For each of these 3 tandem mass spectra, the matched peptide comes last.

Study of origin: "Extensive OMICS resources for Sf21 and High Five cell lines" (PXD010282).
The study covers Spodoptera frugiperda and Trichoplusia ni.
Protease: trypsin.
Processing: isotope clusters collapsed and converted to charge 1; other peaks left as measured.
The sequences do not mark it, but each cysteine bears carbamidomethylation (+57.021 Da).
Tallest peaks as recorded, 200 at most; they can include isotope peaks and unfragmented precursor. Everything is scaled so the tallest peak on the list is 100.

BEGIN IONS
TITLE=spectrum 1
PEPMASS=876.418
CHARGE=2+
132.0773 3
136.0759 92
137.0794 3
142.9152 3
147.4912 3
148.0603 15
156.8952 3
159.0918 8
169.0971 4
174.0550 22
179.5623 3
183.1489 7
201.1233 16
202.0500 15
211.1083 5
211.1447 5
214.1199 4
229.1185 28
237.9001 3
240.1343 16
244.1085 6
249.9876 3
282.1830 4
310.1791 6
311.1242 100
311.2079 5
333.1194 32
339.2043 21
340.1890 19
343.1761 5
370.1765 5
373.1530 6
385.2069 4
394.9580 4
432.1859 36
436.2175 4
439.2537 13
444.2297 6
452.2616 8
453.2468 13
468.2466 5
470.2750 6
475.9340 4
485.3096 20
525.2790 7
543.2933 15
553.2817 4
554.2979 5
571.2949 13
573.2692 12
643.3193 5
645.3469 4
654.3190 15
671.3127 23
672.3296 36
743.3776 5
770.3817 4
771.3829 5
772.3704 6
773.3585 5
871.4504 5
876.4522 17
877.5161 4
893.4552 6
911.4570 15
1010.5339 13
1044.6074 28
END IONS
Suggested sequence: EVVGWTPAAENWVYE picked at isotope +2, 0.90
Bond coverage: 7 of 14
Interpreted peaks: 136.0759 [imm(Y)] | 137.0794 [imm(Y) 13C] | 148.0603 [y(1)] | 159.0918 [imm(W)] | 169.0971 [internal-PA] | 201.1233 [a(2)] | 211.1083 [b(2)-H2O] | 229.1185 [b(2)] | 240.1343 [internal-PAA] | 244.1085 [internal-GW] | 310.1791 [b(3)-H2O] | 311.1242 [y(2)] | 343.1761 [internal-VGW] | 385.2069 [b(4)] | 543.2933 [a(5)] | 553.2817 [b(5)-H2O] | 571.2949 [b(5)] | 654.3190 [b(6)-H2O] | 672.3296 [b(6)] | 893.4552 [b(9)-H2O] | 911.4570 [b(9)]

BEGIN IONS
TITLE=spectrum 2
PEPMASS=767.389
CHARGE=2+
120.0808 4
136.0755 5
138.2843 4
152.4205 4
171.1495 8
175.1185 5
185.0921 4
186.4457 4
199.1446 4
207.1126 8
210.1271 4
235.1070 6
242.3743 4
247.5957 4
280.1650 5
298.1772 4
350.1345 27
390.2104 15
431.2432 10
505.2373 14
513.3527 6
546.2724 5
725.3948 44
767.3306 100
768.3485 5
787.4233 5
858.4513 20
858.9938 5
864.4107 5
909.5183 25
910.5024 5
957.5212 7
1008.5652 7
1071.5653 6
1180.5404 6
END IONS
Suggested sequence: SFDLNVALQDHFK, 0.99
Bond coverage: 8 of 12
Interpreted peaks: 120.0808 [imm(F)] | 207.1126 [a(2)] | 235.1070 [b(2)] | 350.1345 [b(3)] | 431.2432 [y(3)] | 546.2724 [y(4)] | 787.4233 [y(6)] | 858.4513 [y(7)] | 957.5212 [y(8)] | 1071.5653 [y(9)]

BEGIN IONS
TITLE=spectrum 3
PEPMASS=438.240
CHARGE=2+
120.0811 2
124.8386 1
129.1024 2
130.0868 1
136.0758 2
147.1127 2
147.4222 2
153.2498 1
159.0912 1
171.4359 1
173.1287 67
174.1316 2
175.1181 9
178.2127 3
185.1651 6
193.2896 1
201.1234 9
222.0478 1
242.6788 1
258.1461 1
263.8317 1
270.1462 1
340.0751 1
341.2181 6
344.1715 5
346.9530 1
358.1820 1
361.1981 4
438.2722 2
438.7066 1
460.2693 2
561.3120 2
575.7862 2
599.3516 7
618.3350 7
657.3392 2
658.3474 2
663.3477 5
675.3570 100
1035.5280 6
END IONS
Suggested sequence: SLGGTVWR, 0.99
Bond coverage: 6 of 7
Interpreted peaks: 159.0912 [imm(W)] | 173.1287 [a(2)] | 174.1316 [a(2) 13C] | 175.1181 [y(1)] | 201.1234 [b(2)] | 258.1461 [b(3)] | 344.1715 [y(2)-NH3] | 361.1981 [y(2)] | 460.2693 [y(3)] | 561.3120 [y(4)] | 618.3350 [y(5)] | 657.3392 [y(6)-H2O] | 675.3570 [y(6)]